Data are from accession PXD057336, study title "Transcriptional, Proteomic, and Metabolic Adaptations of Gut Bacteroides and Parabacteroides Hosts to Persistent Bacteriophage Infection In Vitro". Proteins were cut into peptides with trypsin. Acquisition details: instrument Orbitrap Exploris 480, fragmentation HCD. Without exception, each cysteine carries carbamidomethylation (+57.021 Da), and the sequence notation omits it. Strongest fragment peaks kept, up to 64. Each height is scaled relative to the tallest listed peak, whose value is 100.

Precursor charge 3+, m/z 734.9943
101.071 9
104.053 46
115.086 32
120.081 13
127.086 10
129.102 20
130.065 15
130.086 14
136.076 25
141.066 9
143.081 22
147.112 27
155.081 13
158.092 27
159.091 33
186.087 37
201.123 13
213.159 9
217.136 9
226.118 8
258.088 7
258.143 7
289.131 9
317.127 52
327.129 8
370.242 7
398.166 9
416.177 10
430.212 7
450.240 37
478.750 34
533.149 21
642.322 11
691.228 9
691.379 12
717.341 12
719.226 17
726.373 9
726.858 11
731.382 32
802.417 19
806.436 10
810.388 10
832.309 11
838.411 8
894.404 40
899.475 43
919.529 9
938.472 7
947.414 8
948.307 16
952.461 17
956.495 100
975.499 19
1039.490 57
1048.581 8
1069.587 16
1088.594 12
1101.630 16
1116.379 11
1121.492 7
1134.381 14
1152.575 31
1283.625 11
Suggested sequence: AADGTPCCDWIGPAGSGHFVK [90%]
Chemical formula: C95H139N27O30S2
Theoretical neutral mass: 2201.9623 Da
Precursor mass error: -0.5 ppm
Intensity explained: 49%
Bond coverage: 8 of 20
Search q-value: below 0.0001
Precursor neutral mass: 2201.961 Da
Fragment matches:
  115.086 a2
  120.081 imm(F)
  127.086 int GP-CO
  129.102 y1-H2O
  130.086 y1-NH3
  143.081 b2
  147.112 y1
  155.081 int GP
  159.091 imm(W)
  226.118 int GPA
  258.088 int PC
  398.166 b5-H2O
  416.177 b5
  450.240 y9^2
  478.750 y10^2
  533.149 int PCCD
  719.226 int PCCDW
  731.382 y7
  802.417 y8
  832.309 int PCCDWI
  894.404 y16^2
  899.475 y9
  956.495 y10
  1069.587 y11
  1116.379 b10-H2O
Likely interfering peptide: NAMLSNM[Oxidation]ACSLIK (2+), giving b2 186.087, b3 317.127, b4 430.212, y6 691.379, y7 838.411, y8 952.461, y9 1039.490, y10 1152.575